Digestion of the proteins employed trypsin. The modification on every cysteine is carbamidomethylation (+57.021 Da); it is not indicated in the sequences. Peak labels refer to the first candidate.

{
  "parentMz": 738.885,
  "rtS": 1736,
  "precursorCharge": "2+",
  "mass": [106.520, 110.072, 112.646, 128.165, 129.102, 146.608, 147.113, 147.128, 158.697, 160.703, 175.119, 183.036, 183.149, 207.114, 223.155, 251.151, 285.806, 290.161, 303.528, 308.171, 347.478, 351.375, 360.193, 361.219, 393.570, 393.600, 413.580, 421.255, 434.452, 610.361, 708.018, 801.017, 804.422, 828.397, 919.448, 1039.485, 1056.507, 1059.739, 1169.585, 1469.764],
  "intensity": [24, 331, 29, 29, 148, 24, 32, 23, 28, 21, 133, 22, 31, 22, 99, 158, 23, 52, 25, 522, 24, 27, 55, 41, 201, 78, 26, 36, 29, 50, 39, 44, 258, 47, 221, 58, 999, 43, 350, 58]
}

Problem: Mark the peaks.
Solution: 175.119 is y1 +R | 361.219 is y3 +SV | 804.422 is y7 | 919.448 is y8 +D | 1056.507 is y9 +H | 1169.585 is y10 +L | 308.171 is b3 +AVH | 421.255 is b4 +L | 1039.485 is y9-NH3 | 290.161 is b3-H2O | 223.155 is HL-CO internal | 251.151 is HL internal | 110.072 is Imm-H

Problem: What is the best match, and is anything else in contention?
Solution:
1. AVHLHDSLNESVR - 99%

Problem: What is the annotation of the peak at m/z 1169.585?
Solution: It is y10 at m/z 1169.585: the last 10 residues (LHDSLNESVR), charge 1+.